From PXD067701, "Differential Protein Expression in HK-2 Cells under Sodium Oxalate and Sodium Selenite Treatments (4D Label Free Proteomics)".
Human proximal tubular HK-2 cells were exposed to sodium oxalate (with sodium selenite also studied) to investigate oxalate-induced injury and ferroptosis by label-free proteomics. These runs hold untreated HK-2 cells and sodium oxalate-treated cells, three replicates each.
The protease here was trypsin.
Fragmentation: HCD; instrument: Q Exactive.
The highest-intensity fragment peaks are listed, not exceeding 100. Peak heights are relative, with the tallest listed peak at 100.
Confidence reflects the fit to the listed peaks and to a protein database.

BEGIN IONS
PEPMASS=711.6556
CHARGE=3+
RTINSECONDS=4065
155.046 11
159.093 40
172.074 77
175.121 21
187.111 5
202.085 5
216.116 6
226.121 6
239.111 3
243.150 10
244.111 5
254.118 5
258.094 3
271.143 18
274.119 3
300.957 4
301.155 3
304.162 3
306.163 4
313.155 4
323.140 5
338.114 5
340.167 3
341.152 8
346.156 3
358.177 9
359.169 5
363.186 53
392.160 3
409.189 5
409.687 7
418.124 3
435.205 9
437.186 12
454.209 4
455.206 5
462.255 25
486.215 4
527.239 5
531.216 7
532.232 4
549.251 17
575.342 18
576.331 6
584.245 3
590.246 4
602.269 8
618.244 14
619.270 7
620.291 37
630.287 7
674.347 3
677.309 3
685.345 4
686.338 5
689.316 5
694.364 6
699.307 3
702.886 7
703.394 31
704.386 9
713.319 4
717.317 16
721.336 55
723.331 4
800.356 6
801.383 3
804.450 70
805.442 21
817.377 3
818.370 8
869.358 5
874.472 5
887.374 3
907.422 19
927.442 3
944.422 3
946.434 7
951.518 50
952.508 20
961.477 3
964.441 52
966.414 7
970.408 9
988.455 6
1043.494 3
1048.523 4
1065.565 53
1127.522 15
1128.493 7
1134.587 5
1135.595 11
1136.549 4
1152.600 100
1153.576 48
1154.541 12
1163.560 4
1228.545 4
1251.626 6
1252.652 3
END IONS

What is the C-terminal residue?
R, that is, arginine.

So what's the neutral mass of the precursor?
With 1.00728 as the proton mass, (m/z − 1.00728) × 3 = 2131.945 Da.

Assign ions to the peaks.
- y1 +R, 175.121
- y2 +E, 304.162
- y3 +M, 435.205
- y4 +N, 549.251
- y5 +A, 620.291
- y6 +T, 721.336
- y7 +W, 907.422
- y7^2, 454.209
- y8 +G, 964.441
- y9 +Y, 1127.522
- y10 +T, 1228.545
- b5, 618.244
- b6 +V, 717.317
- b7 +T, 818.370
- y4-NH3, 532.232
- y5-H2O, 602.269
- y8-H2O, 946.434
- y16-NH3^2, 966.414
- b6-H2O, 699.307
- b7-H2O, 800.356
- b8-H2O, 887.374
- a5, 590.246
- a6, 689.316
- internal PC(+57.02)C(+57.02), 418.124
- immonium W, 159.093

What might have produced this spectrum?
SPC(+57.02)C(+57.02)IVTSTYGWTANMER (high)

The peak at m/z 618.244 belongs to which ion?
The signal at m/z 618.244 is annotated b5: the first 5 residues (SPCCI), charge 1+.

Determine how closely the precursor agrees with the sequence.
The computed m/z is 711.6448; the error is therefore +15.2 ppm.

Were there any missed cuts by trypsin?
None present.

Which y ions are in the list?
y1, y2, y3, y4, y5, y6, y7, y8, y9 and y10.